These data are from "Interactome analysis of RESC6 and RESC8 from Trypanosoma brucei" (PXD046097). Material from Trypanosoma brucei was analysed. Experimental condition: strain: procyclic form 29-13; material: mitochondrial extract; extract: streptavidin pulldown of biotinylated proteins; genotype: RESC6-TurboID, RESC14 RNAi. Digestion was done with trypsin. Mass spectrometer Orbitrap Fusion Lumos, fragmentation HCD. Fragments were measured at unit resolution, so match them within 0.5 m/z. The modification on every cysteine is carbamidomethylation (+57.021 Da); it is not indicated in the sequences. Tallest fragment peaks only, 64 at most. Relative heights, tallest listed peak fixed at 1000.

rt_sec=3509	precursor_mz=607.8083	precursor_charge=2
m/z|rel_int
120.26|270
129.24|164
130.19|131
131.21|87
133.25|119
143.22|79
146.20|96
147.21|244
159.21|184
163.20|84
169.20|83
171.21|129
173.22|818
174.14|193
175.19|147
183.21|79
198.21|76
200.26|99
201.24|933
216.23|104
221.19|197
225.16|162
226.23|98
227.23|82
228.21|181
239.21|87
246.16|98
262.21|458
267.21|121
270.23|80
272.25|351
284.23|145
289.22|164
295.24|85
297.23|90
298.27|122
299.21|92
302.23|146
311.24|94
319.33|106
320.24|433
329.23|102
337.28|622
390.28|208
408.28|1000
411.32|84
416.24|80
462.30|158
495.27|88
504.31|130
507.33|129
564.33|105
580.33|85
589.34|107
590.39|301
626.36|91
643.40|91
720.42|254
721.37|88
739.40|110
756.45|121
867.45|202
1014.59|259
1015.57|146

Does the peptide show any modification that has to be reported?
No, none.

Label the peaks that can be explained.
120.26 immonium F, 173.22 a2, 175.19 y1, 183.21 b2-H2O, 201.24 b2, 320.24 a3, 495.27 b4, 504.31 y4, 564.33 y9++, 720.42 y6, 721.37 y6 13C, 867.45 y7, 1014.59 y8, 1015.57 y8 13C

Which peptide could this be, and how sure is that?
* SIFFTDLTDR [0.99]

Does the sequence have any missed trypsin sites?
The peptide contains none.